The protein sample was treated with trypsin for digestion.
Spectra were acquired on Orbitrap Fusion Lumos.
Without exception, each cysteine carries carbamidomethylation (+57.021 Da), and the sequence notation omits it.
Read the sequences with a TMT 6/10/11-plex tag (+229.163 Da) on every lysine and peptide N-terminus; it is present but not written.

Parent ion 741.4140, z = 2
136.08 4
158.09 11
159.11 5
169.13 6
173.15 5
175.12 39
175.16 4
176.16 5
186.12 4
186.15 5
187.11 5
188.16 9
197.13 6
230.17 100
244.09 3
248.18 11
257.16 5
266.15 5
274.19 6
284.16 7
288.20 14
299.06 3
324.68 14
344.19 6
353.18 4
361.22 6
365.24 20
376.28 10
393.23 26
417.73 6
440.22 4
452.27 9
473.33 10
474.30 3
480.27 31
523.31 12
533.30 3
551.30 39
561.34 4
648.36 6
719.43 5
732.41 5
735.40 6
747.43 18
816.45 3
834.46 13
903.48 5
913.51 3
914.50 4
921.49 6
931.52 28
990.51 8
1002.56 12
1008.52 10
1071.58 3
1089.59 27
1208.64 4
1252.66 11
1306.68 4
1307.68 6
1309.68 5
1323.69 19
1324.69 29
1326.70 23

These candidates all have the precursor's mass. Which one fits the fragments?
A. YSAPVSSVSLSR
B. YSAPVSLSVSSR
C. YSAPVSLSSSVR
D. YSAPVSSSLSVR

D, namely YSAPVSSSLSVR. A count of matched b and y ions gives 15 for A, 13 for B, 16 for C and 18 for D.

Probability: 99%
Fragment matches: 175.12 [y1+], 274.19 [y2+], 361.22 [y3+], 474.30 [y4+], 561.34 [y5+], 735.40 [y7+], 931.52 [y9+], 1002.56 [y10+], 1089.59 [y11+], 393.23 [b1+], 480.27 [b2+], 551.30 [b3+], 648.36 [b4+], 747.43 [b5+], 834.46 [b6+], 921.49 [b7+], 1008.52 [b8+], 1208.64 [b10+], 158.09 [y1-NH3+], 257.16 [y2-NH3+], 344.19 [y3-NH3+], 913.51 [y9-H2O+], 914.50 [y9-NH3+], 1071.58 [y11-H2O+], 533.30 [b3-H2O+], 816.45 [b6-H2O+], 903.48 [b7-H2O+], 990.51 [b8-H2O+], 365.24 [a1+], 452.27 [a2+], 523.31 [a3+], 719.43 [a5+], 732.41 [parent-H2O++], 159.11 [int. VS-CO], 169.13 [int. PV-CO], 187.11 [int. VS], 197.13 [int. PV], 266.15 [int. PVS-H2O], 284.16 [int. PVS], 136.08 [imm(Y)], 230.17 [tag ion]